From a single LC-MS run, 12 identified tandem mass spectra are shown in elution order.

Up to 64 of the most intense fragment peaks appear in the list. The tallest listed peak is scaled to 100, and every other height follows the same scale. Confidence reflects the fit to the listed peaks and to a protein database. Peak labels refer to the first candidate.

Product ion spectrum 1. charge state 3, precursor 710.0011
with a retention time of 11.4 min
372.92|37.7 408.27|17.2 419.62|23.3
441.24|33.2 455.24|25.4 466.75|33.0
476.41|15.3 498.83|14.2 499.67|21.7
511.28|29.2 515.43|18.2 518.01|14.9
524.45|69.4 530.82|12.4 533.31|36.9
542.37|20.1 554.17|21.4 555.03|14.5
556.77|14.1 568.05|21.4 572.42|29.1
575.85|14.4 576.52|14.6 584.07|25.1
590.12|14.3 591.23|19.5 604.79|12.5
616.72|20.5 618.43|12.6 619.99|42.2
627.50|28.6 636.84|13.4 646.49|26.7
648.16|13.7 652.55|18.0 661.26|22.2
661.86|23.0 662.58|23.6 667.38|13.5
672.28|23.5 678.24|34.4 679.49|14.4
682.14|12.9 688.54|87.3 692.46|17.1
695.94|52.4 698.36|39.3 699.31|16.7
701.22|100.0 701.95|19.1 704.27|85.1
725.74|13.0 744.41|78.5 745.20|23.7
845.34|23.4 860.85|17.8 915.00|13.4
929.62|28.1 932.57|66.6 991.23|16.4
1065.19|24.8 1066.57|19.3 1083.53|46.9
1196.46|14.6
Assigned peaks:
y6^2: 372.92
b5: 408.27
b10^2: 455.24
y8^2: 466.75
b11^2: 498.83
b12-H2O^2: 533.31
b12^2: 542.37
b7-H2O: 591.23
y17^3: 619.99
y13^2: 695.94
prec-H2O^3: 704.27
y6: 744.41
y7: 845.34
y17^2: 929.62
y8: 932.57
b12: 1083.53
b13: 1196.46
Peptide call: AAGAHSNENGSSISTPEKKDQ
Probability correct: 0.99
Elemental formula: C85H138N28O36; Taxon: Caenorhabditis elegans

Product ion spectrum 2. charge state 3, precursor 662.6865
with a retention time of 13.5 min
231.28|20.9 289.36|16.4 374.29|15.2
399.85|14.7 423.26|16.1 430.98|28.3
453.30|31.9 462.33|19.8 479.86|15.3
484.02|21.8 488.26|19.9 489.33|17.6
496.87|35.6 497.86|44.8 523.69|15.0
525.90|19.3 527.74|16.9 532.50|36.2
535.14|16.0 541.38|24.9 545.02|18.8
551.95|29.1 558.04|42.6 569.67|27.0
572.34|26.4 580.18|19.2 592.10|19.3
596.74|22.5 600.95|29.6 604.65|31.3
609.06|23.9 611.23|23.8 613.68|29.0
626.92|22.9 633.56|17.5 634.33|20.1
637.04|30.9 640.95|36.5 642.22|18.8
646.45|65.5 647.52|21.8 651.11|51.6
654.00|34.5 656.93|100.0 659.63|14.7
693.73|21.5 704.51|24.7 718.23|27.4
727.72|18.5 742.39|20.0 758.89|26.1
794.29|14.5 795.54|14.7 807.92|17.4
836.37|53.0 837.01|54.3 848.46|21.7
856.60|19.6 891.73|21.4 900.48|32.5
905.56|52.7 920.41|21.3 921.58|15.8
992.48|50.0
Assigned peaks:
y3: 374.29
b8^2: 462.33
y9^2: 496.87
b9^2: 497.86
y10^2: 532.50
b10^2: 541.38
y15^3: 558.04
b11^2: 569.67
b5: 580.18
y11^2: 596.74
y16^3: 600.95
b13-H2O^2: 654.00
prec-H2O^3: 656.93
b7: 794.29
y15^2: 836.37
y7: 848.46
b16^2: 856.60
y16^2: 900.48
y8: 905.56
b17^2: 920.41
y9: 992.48
Peptide call: SVKHQLTEASGSVC[+57.0215]KVQK
Probability correct: 0.99
Elemental formula: C83H144N26O28S; Taxon: Caenorhabditis elegans

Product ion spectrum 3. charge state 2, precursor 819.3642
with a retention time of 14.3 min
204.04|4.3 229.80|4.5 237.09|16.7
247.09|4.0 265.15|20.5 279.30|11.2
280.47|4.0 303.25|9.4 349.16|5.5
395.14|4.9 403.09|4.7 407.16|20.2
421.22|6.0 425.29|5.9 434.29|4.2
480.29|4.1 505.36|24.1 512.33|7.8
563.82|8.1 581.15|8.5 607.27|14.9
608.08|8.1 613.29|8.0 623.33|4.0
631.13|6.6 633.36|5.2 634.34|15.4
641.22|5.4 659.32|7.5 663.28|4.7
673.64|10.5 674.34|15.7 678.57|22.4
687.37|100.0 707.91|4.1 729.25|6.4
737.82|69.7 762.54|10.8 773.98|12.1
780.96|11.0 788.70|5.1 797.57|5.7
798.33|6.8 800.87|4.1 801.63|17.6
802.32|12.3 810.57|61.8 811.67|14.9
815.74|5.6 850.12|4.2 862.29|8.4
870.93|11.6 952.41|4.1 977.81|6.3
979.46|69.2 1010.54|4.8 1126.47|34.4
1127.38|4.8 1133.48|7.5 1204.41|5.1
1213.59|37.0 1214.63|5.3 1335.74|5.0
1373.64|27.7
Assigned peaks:
a2: 237.09
b2-H2O: 247.09
b2: 265.15
y2: 303.25
b3-H2O: 407.16
b3: 425.29
y3: 434.29
y4: 505.36
b4: 512.33
y9^2: 563.82
y10^2: 607.27
y5: 634.34
b5-H2O: 641.22
b5: 659.32
y11-H2O^2: 678.57
y11^2: 687.37
y12^2: 737.82
y6: 762.54
b6-NH3 or y7-NH3: 802.32
prec-H2O^2: 810.57
y8: 979.46
y9: 1126.47
y9 M+1: 1127.38
b9: 1133.48
b10: 1204.41
y10: 1213.59
y10 M+1: 1214.63
y11: 1373.64
Peptide call: YTC[+57.0215]SFC[+57.0215]GKEAMKR
Probability correct: 0.99
Elemental formula: C68H108N20O21S3; Taxon: Caenorhabditis elegans

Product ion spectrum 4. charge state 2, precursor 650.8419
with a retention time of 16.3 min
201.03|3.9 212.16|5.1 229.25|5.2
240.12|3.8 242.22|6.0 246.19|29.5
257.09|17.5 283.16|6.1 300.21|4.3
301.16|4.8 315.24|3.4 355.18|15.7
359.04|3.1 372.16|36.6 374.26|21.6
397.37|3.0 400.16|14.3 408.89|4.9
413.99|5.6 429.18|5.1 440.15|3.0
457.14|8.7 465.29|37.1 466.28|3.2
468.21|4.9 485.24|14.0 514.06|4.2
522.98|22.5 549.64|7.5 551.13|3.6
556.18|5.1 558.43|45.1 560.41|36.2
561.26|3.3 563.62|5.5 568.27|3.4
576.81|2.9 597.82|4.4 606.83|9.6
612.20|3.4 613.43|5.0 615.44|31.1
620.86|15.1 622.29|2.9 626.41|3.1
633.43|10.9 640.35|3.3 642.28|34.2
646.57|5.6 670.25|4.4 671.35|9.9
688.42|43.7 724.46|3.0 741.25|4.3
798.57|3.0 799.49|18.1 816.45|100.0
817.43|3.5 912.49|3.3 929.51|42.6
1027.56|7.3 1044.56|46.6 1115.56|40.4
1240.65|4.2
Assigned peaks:
b3-NH3: 240.12
y2: 246.19
b3: 257.09
b4-NH3: 355.18
b4: 372.16
y3: 374.26
y6^2: 408.89
y7^2: 465.29
b5-NH3: 468.21
b5: 485.24
y8^2: 522.98
y9^2: 558.43
y4: 560.41
y4 M+1: 561.26
b6: 613.43
y10^2: 615.44
prec-H2O^2: 642.28
y5-NH3: 671.35
y5: 688.42
b7-NH3: 724.46
b7: 741.25
y6-NH3: 799.49
y6: 816.45
y6 M+1: 817.43
y7-NH3: 912.49
y7: 929.51
y8: 1044.56
y9: 1115.56
Peptide call: ANADIQQWKAR
Probability correct: 0.99
Elemental formula: C56H89N19O17; Taxon: Caenorhabditis elegans

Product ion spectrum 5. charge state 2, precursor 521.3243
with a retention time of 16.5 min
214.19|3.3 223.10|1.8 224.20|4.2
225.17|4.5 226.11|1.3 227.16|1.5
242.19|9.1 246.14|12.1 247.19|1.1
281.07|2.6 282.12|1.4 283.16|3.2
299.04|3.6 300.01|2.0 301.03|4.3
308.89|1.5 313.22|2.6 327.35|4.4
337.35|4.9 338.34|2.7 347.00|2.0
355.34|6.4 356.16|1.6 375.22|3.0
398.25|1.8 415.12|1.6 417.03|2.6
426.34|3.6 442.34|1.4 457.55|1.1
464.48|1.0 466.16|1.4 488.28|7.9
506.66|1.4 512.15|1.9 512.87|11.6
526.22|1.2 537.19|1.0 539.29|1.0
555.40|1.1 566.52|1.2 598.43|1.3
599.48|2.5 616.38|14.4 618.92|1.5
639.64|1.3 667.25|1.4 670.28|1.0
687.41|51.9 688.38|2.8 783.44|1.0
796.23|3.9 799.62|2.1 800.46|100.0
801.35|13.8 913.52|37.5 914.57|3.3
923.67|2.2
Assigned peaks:
a2: 214.19
b2-H2O: 224.20
b2-NH3: 225.17
b2: 242.19
y2: 246.14
a3: 327.35
b3-H2O: 337.35
b3: 355.34
b3 M+1: 356.16
y3: 375.22
b4: 426.34
y4: 488.28
y5: 616.38
y6: 687.41
y6 M+1: 688.38
y7: 800.46
y7 M+1: 801.35
y8: 913.52
y8 M+1: 914.57
Peptide call: KIIAQLEAR
Probability correct: 0.99
Elemental formula: C46H84N14O13; Taxon: Caenorhabditis elegans

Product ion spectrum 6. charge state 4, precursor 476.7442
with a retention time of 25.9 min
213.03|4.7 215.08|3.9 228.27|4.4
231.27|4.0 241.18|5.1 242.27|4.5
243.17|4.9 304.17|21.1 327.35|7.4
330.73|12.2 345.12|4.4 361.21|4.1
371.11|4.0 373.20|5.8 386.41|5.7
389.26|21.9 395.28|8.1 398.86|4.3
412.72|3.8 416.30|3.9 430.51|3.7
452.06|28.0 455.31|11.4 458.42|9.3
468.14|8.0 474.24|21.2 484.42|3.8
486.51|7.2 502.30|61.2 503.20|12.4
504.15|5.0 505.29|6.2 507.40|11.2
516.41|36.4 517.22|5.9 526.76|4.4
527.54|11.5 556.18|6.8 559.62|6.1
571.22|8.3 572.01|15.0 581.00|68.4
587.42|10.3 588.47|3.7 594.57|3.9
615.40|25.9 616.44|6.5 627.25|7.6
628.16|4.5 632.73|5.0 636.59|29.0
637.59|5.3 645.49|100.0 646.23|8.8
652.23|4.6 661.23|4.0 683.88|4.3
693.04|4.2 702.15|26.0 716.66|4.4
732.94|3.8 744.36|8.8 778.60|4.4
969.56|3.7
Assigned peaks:
y2: 304.17
y5^2: 330.73
a3: 361.21
b3: 389.26
y6^2: 395.28
y7^2: 452.06
b4: 502.30
b4 M+1: 503.20
y8-H2O^2: 507.40
y8^2: 516.41
y9^2: 581.00
a5: 587.42
b5: 615.40
b5 M+1: 616.44
y10^2: 645.49
y11^2: 702.15
b6: 744.36
Peptide call: RMTLLEEELERAEER
Probability correct: 0.99
Elemental formula: C78H134N24O29S; Taxon: Caenorhabditis elegans

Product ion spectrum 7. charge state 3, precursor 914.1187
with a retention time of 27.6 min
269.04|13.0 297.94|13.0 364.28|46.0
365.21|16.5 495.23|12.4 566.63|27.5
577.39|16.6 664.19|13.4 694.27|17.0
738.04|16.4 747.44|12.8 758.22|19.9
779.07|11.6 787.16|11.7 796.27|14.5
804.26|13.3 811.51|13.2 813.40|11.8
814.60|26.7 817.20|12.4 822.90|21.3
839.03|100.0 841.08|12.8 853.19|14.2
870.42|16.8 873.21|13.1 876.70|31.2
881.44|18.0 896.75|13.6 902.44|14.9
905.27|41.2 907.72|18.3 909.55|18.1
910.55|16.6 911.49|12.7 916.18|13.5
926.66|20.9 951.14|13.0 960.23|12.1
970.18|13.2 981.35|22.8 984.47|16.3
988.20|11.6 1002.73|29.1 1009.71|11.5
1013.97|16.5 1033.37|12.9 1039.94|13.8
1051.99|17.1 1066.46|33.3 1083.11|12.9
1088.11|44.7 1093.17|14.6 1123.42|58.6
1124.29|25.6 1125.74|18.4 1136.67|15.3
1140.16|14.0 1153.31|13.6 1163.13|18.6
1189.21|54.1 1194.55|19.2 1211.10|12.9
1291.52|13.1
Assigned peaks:
b3: 364.28
b4: 495.23
y24^3: 839.03
y25^3: 876.70
y10: 1009.71
y11: 1066.46
y21^2: 1088.11
y22^2: 1123.42
y23^2: 1189.21
y12: 1194.55
Peptide call: LLHMAGIEDC[+57.0215]YTAAKGSTATLGNFAK
Probability correct: 0.99
Elemental formula: C119H190N32O38S2; Taxon: Caenorhabditis elegans

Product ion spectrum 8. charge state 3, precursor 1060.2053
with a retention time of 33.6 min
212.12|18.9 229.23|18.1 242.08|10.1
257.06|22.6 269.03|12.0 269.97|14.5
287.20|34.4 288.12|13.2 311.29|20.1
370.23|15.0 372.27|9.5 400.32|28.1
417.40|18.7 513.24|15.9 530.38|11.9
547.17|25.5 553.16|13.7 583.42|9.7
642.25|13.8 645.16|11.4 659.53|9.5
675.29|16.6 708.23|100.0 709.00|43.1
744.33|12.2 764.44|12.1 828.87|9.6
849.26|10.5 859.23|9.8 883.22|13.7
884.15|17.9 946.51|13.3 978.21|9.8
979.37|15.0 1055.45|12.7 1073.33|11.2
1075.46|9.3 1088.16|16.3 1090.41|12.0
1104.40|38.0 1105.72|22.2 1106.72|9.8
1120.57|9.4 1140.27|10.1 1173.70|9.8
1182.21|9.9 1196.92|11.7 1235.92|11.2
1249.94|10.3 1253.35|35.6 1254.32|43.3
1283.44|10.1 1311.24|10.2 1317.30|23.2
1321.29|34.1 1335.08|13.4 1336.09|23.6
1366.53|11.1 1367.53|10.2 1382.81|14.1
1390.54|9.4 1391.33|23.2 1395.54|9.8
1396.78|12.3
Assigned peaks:
y2-H2O: 257.06
b3-H2O: 269.03
b3-NH3: 269.97
b3: 287.20
b4 or y4-NH3: 400.32
y4: 417.40
b5: 547.17
y6: 645.16
y13^2: 659.53
b6: 675.29
y14^2: 708.23
y7 or b7-H2O: 744.33
y15^2: 764.44
y16^2: 828.87
b15^2: 883.22
y9: 946.51
y11: 1104.40
y25^2: 1390.54
b12: 1395.54
Peptide call: ASQLFQSQDNYIQQIPNVSASDVEVAAKK
Probability correct: 0.99
Elemental formula: C138H220N38O48; Taxon: Caenorhabditis elegans

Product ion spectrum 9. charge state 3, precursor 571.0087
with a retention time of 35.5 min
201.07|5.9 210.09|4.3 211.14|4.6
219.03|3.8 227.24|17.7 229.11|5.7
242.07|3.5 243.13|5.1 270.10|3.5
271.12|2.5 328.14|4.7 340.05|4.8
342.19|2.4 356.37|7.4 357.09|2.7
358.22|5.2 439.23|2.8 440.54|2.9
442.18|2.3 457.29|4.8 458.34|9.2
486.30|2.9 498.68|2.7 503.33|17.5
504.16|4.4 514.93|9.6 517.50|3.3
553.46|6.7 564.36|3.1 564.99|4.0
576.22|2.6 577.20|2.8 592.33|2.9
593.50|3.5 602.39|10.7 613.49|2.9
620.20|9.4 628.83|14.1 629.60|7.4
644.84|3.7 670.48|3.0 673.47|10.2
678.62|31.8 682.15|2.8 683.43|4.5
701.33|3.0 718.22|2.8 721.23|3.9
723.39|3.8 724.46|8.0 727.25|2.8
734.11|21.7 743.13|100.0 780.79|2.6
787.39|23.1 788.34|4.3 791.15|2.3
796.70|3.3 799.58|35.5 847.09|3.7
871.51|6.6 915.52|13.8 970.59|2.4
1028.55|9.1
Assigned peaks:
b2: 227.24
b3: 356.37
y8^2: 458.34
y4-NH3: 486.30
y4: 503.33
y4 M+1: 504.16
y9^2: 514.93
y10^2: 564.36
y5: 602.39
y11-H2O^2 or y11-NH3^2: 620.20
y11^2: 628.83
y6: 673.47
y12^2: 678.62
b6: 683.43
y13-H2O^2: 734.11
y13^2: 743.13
y7: 787.39
y7 M+1: 788.34
y14^2: 799.58
y8: 915.52
y9: 1028.55
Peptide call: LLEVEVLKNAVTNLR
Probability correct: 0.99
Elemental formula: C76H135N21O23; Taxon: Caenorhabditis elegans

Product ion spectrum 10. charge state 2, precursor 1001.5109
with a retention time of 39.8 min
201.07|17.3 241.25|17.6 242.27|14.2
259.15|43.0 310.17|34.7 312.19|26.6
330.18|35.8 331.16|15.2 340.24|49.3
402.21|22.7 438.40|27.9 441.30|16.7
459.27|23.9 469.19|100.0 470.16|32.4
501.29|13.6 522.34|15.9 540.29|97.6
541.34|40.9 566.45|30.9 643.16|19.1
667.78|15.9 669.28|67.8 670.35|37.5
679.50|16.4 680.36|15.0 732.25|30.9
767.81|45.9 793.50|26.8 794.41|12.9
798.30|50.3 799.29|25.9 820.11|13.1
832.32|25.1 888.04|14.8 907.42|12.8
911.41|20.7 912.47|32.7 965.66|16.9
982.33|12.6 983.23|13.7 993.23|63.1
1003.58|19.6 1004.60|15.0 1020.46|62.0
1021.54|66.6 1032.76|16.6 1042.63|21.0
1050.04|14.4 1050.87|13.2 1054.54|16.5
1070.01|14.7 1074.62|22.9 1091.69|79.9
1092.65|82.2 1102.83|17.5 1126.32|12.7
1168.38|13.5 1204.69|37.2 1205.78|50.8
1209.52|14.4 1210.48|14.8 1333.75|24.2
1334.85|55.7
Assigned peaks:
y2: 310.17
a3: 312.19
b3: 340.24
y3: 438.40
a4: 441.30
b4: 469.19
b4 M+1: 470.16
b5-H2O: 522.34
b5: 540.29
b5 M+1: 541.34
y4: 566.45
b6: 669.28
b6 M+1: 670.35
y5: 679.50
y12^2: 732.25
y6: 793.50
y6 M+1: 794.41
b7: 798.30
b7 M+1: 799.29
b8: 911.41
b9: 982.33
y8-NH3: 1003.58
y8-NH3 M+1: 1004.60
y8: 1020.46
y9-NH3: 1074.62
y9: 1091.69
y10: 1204.69
b11: 1209.52
y11: 1333.75
Peptide call: [-17.0265]-QVEEAEELANLNLQKYK
Probability correct: 0.99
Elemental formula: C88H140N22O31; Taxon: Caenorhabditis elegans

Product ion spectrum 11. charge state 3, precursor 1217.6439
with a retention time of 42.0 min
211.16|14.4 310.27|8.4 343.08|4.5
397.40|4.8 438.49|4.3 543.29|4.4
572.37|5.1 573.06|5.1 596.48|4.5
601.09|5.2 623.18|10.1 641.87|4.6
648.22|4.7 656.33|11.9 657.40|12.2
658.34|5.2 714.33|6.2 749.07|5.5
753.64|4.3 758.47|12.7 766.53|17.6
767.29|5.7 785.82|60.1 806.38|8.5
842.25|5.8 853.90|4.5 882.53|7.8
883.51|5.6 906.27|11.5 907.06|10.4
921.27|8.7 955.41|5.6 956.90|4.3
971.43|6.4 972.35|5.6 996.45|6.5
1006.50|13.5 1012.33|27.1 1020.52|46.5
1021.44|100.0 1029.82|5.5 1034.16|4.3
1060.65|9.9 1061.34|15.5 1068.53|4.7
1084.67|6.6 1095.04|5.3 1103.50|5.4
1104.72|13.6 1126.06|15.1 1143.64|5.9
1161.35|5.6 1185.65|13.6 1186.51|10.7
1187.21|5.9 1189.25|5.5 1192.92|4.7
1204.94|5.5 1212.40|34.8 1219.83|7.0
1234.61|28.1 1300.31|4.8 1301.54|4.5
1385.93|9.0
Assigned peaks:
b10^2: 572.37
b11^2: 623.18
b6: 656.33
b18^3 or b12-H2O^2: 657.40
b14^2: 766.53
y7: 785.82
b8: 882.53
b8 M+1: 883.51
y17^2: 906.27
b17^2: 921.27
y9: 971.43
b9: 996.45
y19^2: 1012.33
b19^2: 1020.52
y10: 1084.67
b21^2: 1126.06
b10: 1143.64
y11: 1185.65
y11 M+1: 1186.51
Peptide call: [+42.0106]-ATGNRNPENFTSLSPIVKAPITDTLSVPLSQQGR
Probability correct: 0.99
Elemental formula: C158H260N46O53; Taxon: Caenorhabditis elegans

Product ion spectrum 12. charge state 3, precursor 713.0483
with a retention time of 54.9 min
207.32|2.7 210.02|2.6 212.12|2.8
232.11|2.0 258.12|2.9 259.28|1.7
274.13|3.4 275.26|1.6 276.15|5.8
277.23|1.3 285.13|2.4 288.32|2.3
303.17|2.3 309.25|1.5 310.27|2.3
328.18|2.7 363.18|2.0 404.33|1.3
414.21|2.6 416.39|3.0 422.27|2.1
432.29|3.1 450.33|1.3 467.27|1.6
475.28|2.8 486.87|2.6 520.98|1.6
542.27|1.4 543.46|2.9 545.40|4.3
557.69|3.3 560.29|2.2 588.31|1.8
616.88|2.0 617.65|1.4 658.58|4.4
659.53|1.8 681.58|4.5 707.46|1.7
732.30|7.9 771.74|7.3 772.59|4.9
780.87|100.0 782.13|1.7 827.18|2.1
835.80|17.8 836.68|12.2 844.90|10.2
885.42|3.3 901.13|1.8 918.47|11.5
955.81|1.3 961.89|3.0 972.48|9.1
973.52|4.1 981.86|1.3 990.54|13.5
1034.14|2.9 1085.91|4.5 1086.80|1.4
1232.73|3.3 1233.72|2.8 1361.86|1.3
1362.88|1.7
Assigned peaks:
b4-H2O: 285.13
y2: 288.32
b4: 303.17
y3: 416.39
a5: 422.27
b5-H2O: 432.29
y8^2: 486.87
y9^2: 543.46
y4: 545.40
b6-H2O: 560.29
y5: 658.58
y5 M+1: 659.53
y11^2: 681.58
y13^2: 780.87
y14-H2O^2: 835.80
y14^2: 844.90
y15^2: 918.47
y16^2: 961.89
y8: 972.48
y8 M+1: 973.52
y9: 1085.91
y9 M+1: 1086.80
y10: 1232.73
y10 M+1: 1233.72
y11: 1361.86
Peptide call: ASGSFQPTEFLSNLLEKLR
Probability correct: 0.99
Elemental formula: C96H153N25O30; Taxon: Caenorhabditis elegans

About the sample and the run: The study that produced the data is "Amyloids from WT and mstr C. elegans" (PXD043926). Sample: Caenorhabditis elegans. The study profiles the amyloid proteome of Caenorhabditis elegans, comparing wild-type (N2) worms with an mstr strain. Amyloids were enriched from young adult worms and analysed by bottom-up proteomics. Young adult worms homogenized in NP-40 lysis buffer, Benzonase-treated; insoluble pellet washed, amyloids recovered in water washes and salted out with 200 mM NaCl; trypsin and chymotrypsin digestion; Orbitrap Fusion Lumos LC-MS/MS. Proteolysis: trypsin. Fragmentation: HCD; instrument: Orbitrap Fusion Lumos. Fragments were measured at unit resolution, so match them within 0.5 m/z.